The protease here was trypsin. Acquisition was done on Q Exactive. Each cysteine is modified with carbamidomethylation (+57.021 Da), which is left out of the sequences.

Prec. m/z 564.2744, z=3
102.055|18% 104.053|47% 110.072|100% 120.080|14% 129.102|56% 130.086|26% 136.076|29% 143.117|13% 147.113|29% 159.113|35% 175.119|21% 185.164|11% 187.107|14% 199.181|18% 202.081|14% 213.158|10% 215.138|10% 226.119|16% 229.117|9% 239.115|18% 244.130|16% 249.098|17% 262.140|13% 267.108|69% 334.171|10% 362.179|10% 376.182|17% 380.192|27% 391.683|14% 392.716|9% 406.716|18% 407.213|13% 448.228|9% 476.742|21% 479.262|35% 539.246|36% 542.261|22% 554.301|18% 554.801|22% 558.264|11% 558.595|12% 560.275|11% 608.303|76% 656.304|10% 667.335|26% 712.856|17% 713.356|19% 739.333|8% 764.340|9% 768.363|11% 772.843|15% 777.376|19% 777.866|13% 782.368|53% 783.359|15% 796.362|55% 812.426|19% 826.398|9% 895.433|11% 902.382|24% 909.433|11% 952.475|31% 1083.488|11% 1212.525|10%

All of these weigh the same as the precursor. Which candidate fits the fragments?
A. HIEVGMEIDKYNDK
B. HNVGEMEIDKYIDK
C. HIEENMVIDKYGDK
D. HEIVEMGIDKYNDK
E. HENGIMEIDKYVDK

Answer: D (HEIVEMGIDKYNDK). Counting the matched b and y ions gives 16 for A, 4 for B, 6 for C, 23 for D and 6 for E.

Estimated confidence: 99%
Assigned peaks: 102.055: immonium E; 104.053: immonium M; 110.072: immonium H; 129.102: y1-H2O; 130.086: y1-NH3; 136.076: immonium Y; 147.113: y1; 185.164: int(IV-CO); 213.158: int(IV); 229.117: int(VE); 239.115: a2; 244.130: y2-H2O; 249.098: b2-H2O; 262.140: y2; 267.108: b2; 334.171: y5++; 362.179: b3-H2O; 376.182: y3; 380.192: b3; 391.683: y6++; 448.228: y7++; 476.742: y8++; 479.262: b4; 539.246: y4; 542.261: y9++; 558.264: precursor-H2O+++; 558.595: precursor-NH3+++; 608.303: b5; 656.304: y11++; 667.335: y5; 712.856: y12++; 713.356: y12++ M+1; 739.333: b6; 764.340: b13-NH3++; 768.363: y13-H2O++; 772.843: b13++; 777.376: y13++; 782.368: y6; 796.362: b7; 909.433: b8; 952.475: y8